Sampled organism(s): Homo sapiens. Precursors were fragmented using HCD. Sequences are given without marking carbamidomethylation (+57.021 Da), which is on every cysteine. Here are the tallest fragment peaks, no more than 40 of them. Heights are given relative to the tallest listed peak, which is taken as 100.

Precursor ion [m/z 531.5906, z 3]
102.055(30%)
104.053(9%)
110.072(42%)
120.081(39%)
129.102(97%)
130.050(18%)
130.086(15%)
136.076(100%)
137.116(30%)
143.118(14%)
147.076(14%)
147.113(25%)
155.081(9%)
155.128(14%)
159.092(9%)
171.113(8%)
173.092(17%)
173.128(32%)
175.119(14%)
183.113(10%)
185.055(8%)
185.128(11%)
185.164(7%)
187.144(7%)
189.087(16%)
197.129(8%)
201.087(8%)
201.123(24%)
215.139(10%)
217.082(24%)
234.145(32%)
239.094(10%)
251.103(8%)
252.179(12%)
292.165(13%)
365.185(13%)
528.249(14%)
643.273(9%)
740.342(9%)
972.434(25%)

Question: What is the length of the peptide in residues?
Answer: A total of 13 residues.

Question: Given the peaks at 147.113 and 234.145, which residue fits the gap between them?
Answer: Gap of 87.032 observed, consistent with residue mass 87.032 for serine (S).

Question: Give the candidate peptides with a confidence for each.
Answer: LSEYKSELDFM[Oxidation]SK - 99%

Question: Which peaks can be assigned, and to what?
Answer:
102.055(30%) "E immonium"
104.053(9%) "M immonium"
110.072(42%) "?"
120.081(39%) "F immonium"
129.102(97%) "y1-H2O"
130.050(18%) "?"
130.086(15%) "y1-NH3"
136.076(100%) "Y immonium"
137.116(30%) "?"
143.118(14%) "?"
147.076(14%) "?"
147.113(25%) "y1"
155.081(9%) "?"
155.128(14%) "?"
159.092(9%) "?"
171.113(8%) "?"
173.092(17%) "?"
173.128(32%) "a2"
175.119(14%) "?"
183.113(10%) "b2-H2O"
185.055(8%) "?"
185.128(11%) "?"
185.164(7%) "?"
187.144(7%) "?"
189.087(16%) "internal SE-CO"
197.129(8%) "?"
201.087(8%) "?"
201.123(24%) "b2"
215.139(10%) "?"
217.082(24%) "internal SE"
234.145(32%) "y2"
239.094(10%) "?"
251.103(8%) "?"
252.179(12%) "?"
292.165(13%) "internal YK"
365.185(13%) "?"
528.249(14%) "y4"
643.273(9%) "y5"
740.342(9%) "y12 2+"
972.434(25%) "y8"

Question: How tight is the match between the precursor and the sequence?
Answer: Against the calculated m/z of 531.5886, the error is +3.8 ppm.

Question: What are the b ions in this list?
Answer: b2.

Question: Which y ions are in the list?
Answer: y1, y2, y4, y5, y8 and y12.